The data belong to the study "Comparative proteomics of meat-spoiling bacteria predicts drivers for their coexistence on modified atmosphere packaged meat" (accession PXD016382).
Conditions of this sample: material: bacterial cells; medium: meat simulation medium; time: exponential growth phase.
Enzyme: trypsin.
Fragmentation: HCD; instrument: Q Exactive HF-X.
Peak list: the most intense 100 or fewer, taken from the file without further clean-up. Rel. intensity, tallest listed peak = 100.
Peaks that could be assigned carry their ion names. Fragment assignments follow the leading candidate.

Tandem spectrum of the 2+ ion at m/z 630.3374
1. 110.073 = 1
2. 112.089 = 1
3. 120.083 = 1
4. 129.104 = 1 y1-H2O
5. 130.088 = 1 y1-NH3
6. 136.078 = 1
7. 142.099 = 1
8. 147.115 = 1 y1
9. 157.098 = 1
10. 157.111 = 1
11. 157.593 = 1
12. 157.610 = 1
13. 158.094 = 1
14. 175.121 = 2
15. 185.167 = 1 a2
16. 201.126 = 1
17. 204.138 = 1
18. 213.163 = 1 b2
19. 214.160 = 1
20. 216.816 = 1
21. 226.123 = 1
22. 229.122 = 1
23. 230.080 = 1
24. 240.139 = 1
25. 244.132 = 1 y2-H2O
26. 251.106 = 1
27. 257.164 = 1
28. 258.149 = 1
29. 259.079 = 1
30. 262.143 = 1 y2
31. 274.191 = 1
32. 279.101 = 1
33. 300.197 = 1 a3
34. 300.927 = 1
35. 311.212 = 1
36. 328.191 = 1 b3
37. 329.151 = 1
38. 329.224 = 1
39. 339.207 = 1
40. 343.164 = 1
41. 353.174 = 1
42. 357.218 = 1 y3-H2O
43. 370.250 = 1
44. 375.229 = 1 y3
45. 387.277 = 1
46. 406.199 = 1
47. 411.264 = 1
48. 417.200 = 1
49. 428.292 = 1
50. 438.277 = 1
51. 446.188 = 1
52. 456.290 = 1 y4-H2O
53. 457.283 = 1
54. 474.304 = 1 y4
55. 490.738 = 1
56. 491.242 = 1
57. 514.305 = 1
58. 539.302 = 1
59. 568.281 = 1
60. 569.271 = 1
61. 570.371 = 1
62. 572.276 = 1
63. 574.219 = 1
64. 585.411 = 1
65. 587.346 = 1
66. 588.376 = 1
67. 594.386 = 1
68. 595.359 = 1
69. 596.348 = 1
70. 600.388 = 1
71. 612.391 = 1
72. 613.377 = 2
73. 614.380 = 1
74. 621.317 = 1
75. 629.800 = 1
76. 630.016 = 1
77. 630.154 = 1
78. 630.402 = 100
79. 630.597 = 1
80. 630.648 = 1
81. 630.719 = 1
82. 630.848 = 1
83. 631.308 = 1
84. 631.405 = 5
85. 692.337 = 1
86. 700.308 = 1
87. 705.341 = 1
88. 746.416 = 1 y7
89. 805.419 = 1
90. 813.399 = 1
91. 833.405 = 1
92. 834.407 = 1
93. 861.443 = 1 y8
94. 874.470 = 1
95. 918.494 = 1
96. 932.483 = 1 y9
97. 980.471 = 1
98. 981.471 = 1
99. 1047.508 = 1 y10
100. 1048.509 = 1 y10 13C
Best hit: VIDADGNTVIDK
Assignment confidence: 0.99
Lower-ranked matches: nothing close
Modified residues: none
Monoisotopic mass: 1258.6405 Da
Precursor error: +15.7 ppm
Share of listed intensity explained: 4%
Backbone bonds with an ion: 8 of 11
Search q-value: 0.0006
Protein match: Gram-positive cocci surface proteins LPxTG domain-containing protein (CNY62_05655, A0A291BXI3)
Species: Brochothrix thermosphacta
Residues whose order the peaks leave open: V1-I2, G6-T8
Probably co-isolated: DYFGAHTYER [z=2] - y1 175.121, b2 279.101, y4 568.281, y5 705.341, y7 833.405, y8 980.471